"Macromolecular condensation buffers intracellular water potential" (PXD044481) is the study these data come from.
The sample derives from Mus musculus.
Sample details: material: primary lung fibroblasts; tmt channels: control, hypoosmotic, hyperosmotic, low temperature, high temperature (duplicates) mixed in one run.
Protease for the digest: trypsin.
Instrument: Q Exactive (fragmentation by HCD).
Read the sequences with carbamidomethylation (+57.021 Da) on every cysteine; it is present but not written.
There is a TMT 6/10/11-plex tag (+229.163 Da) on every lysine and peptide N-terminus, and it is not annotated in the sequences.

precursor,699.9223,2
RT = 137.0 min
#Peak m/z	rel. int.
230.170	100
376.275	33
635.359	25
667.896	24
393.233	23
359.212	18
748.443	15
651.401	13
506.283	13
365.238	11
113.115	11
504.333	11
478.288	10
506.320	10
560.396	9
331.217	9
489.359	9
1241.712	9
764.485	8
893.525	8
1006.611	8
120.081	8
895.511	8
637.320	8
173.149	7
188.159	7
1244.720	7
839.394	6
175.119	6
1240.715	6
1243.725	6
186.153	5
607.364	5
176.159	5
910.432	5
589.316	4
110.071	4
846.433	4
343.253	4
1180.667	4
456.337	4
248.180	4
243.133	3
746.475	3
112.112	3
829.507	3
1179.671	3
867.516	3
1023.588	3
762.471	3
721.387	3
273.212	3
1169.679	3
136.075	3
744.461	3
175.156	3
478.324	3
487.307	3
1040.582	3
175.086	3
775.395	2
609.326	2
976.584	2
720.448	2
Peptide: YLELFQK (0.99)
Molecular formula: C62[13C]8H109N11[15N]2O16
Error: -1.7 ppm
Bonds covered: 6 of 6
Source protein: Exostosin-like 2 (Extl2, Q9ES89)
Organism: Mus musculus
Neutral mass: 1397.830 Da
Residues the ladder does not order: none
Peak assignments: [(120.08, "imm. F"), (136.08, "imm. Y"), (230.17, "cleaved tag"), (365.24, "a1"), (376.28, "y1"), (393.23, "b1"), (478.32, "a2"), (487.31, "y2-NH3"), (504.33, "y2"), (506.32, "b2"), (607.36, "a3"), (635.36, "b3"), (651.40, "y3"), (720.45, "a4"), (746.48, "y4-H2O"), (748.44, "b4"), (764.49, "y4"), (867.52, "a5"), (893.53, "y5"), (895.51, "b5"), (1006.61, "y6")]